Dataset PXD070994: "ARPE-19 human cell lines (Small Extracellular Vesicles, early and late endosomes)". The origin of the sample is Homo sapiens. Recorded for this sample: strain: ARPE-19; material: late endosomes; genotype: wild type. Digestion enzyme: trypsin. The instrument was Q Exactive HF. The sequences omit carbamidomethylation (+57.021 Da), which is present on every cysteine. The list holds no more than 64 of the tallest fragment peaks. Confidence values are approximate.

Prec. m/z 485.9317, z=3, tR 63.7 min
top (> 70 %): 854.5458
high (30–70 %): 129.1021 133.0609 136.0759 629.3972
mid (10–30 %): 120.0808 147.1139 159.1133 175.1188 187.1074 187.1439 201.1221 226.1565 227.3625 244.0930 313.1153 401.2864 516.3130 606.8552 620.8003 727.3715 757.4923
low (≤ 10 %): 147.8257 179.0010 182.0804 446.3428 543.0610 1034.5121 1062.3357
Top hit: DQSVGDPKIDLIR
Confidence in the match: high, 99%
Mods: none
Monoisotopic mass: 1454.7729 Da
Intensity explained: 54%
Species: Homo sapiens
Neutral mass: 1454.773 Da
Stretches of unproven order: D1-Q2, S3-D6
Assignments: 159.1133 = internal-SV-CO, 175.1188 = y1+, 187.1074 = internal-SV, 226.1565 = internal-PK, 244.0930 = b2+, 313.1153 = b3-H2O+, 401.2864 = y3+, 516.3130 = y4+, 606.8552 = y11++, 629.3972 = y5+, 757.4923 = y6+, 854.5458 = y7+